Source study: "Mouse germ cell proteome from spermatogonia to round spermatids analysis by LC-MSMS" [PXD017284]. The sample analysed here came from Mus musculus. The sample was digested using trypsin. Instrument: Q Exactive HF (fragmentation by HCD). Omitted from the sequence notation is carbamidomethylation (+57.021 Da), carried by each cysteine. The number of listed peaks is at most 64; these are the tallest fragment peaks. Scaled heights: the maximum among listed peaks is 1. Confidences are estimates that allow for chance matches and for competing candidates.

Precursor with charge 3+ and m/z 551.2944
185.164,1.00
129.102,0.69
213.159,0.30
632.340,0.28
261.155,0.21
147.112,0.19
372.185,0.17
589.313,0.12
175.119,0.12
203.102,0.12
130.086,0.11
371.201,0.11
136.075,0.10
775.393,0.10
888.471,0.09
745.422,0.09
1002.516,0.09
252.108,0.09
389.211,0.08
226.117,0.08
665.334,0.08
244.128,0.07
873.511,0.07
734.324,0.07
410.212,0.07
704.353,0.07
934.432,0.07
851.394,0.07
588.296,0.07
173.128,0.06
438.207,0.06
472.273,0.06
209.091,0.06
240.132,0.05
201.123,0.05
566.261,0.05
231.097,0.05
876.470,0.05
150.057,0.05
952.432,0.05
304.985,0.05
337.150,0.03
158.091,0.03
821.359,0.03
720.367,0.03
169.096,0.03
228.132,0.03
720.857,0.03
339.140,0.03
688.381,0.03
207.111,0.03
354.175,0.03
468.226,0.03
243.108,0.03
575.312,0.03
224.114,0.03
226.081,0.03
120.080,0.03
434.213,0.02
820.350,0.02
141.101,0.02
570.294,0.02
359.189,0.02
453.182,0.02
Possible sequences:
  VIVSNHNLADTVQNK - 99%
Modifications: none
Cleavages seen: 9 of 14
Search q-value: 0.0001
From protein: A-kinase anchor protein 3 (Akap3, O88987)
Position in protein: 768-782
Species: Mus musculus
Stretches of unproven order: V1-I2, V3-N5, D10-V12
Fragment assignments: y(1) (147.112); y(2) (261.155); y(3) (389.211); y(6) (704.353); y(7) (775.393); y(8) (888.471); y(9) (1002.516); y(10)^2 (570.294); y(13)^2 (720.367); b(2) (213.159); b(12)^2 (632.340); y(1)-H2O (129.102); y(1)-NH3 (130.086); y(2)-NH3 (244.128); y(3)-H2O (371.201); y(3)-NH3 (372.185); a(2) (185.164); int. TV-CO (173.128); int. TV (201.123); int. NH-CO (224.114); int. NL (228.132); int. QN (243.108); int. NH (252.108); int. SNH (339.140); int. VSNH (438.207); int. SNHN (453.182)